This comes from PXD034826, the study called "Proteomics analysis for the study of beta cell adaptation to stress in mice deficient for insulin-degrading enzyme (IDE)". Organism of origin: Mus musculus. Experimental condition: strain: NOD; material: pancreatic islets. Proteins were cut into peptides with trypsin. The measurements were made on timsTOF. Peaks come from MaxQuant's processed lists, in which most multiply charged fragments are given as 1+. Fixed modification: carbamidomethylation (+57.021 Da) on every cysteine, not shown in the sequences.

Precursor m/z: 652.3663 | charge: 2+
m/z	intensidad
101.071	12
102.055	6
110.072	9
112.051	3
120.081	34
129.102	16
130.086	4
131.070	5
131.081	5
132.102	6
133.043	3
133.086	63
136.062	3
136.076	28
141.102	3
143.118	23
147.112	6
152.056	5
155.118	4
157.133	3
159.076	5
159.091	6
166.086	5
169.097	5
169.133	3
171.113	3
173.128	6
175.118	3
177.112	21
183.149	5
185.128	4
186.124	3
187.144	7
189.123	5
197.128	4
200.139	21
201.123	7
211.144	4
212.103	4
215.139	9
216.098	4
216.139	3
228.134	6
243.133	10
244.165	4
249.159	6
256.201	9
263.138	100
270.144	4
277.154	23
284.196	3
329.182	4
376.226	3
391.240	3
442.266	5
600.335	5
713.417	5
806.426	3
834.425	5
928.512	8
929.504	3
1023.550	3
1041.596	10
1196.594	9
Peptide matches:
  KTQEILSQLPF 0.99
Modifications: none; Formula: C60H98N14O18; Monoisotopic mass: 1302.7184 Da; Error: -0.2 ppm; Share of listed intensity explained: 33%; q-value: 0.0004; Source protein: Glutaredoxin-1 (Glrx, Q9QUH0); Position in protein: 28-38; Taxon: Mus musculus; Neutral mass: 1302.718 Da; Termini: one end was not made by the enzyme; Residues the ladder does not order: K1-I5, S7-Q8
Ion assignments: 263.138 is y2, 120.081 is immonium F, 101.071 is immonium Q, 1041.596 is b9, 928.512 is b8, 102.055 is immonium E, 442.266 is internal ILSQ, 600.335 is b5, 713.417 is b6, 166.086 is y1, 329.182 is internal LSQ, 376.226 is y3, 929.504 is y8-17